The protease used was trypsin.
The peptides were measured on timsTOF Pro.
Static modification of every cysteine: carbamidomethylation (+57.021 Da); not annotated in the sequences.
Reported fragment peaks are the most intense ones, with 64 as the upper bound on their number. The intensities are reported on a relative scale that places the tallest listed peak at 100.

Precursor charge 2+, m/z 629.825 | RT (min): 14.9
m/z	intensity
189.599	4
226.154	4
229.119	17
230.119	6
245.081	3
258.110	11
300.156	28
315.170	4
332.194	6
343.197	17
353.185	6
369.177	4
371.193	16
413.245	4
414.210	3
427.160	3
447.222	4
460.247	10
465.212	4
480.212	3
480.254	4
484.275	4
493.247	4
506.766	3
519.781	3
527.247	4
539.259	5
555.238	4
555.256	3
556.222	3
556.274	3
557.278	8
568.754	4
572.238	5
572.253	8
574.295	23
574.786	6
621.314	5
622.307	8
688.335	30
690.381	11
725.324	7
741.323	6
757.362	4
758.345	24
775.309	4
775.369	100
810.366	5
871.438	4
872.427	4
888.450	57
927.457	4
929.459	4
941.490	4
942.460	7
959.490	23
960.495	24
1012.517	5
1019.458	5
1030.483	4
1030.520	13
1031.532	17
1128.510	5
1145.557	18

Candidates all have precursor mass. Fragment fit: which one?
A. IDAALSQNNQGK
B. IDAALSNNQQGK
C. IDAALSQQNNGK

IDAALSNNQQGK (B). Matched b and y ions: 13 for A, 15 for B and 11 for C.

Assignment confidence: 99%
Fragment ions: b2 at 229.119; int(DAA) at 258.110; b3 at 300.156; y3-17 at 315.170; y3 at 332.194; a4 at 343.197; b4-18 at 353.185; b4 at 371.193; y4 at 460.247; y9^2+ at 480.254; b5 at 484.275; y10-18^2+ at 506.766; y5-17 at 557.278; y5 at 574.295; prec-17^2+ at 621.314; y6 at 688.335; y7-18 at 757.362; y7-17 at 758.345; y7 at 775.369; y8-17 at 871.438; y8 at 888.450; b9 at 927.457; y9-18 at 941.490; y9-17 at 942.460; y9 at 959.490; y9 M+1 at 960.495; y10-18 at 1012.517; y10 at 1030.520; y11-17 at 1128.510; y11 at 1145.557